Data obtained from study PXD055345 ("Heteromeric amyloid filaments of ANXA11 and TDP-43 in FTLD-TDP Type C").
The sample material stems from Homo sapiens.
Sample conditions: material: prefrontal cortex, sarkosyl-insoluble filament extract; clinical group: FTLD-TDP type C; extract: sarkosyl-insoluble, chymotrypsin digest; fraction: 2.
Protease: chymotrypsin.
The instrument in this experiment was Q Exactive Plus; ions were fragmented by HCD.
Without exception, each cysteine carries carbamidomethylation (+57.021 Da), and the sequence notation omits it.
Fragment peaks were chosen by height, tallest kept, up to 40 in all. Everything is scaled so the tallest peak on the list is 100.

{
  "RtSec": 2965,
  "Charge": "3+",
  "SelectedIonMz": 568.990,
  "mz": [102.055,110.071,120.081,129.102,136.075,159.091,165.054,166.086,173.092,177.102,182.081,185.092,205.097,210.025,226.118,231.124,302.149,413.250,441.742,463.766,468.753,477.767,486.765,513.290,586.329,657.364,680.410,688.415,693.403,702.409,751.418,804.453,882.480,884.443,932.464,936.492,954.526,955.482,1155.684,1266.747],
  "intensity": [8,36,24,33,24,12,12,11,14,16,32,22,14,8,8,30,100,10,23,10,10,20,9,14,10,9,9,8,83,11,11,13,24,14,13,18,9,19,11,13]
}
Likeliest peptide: PAKRITASEALKHPW
Estimated probability: 75%
Competing matches: PSKRITAAEALKHPW [15%]
The fragments do not clearly separate these candidates.
Observed mass: 1703.948 Da
Peak annotations under the best match: 102.055 -> immonium E, 110.071 -> immonium H, 159.091 -> immonium W, 173.092 -> int. TA, 205.097 -> y1, 302.149 -> y2, 413.250 -> b8++, 477.767 -> b9++, 513.290 -> b10++, 693.403 -> b13-H2O++, 702.409 -> b13++, 751.418 -> y6, 804.453 -> y14++, 954.526 -> b9, 1266.747 -> b12